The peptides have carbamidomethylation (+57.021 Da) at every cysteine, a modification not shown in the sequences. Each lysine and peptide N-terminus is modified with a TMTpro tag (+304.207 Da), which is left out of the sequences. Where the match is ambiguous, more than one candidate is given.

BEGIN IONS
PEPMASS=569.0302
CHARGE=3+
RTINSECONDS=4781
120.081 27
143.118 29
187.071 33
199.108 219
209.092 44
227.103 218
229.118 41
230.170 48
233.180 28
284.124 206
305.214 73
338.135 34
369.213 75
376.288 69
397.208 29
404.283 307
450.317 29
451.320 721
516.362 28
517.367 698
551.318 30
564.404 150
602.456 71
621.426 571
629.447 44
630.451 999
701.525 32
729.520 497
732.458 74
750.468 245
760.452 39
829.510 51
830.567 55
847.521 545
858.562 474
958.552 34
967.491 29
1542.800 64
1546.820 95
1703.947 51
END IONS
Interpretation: VLIVEPEGIK (confidence 0.99)
Modifications: only the fixed ones
Bonds covered: 9 of 9
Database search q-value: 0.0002
Order taken from the database: none
Identified fragments: 451.320 y1 | 564.404 y2 | 621.426 y3 | 750.468 y4 | 847.521 y5 | 404.283 b1 | 517.367 b2 | 630.451 b3 | 729.520 b4 | 858.562 b5 | 732.458 y4-H2O | 829.510 y5-H2O | 958.552 y6-H2O | 376.288 a1 | 602.456 a3 | 701.525 a4 | 830.567 a5 | 187.071 int EG | 199.108 int EP-CO | 209.092 int EP-H2O | 227.103 int EP | 229.118 int VE | 284.124 int PEG | 397.208 int PEGI | 305.214 cleaved tag

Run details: The sample material stems from Rattus norvegicus. For digestion, trypsin was used. The instrument was Q Exactive HF.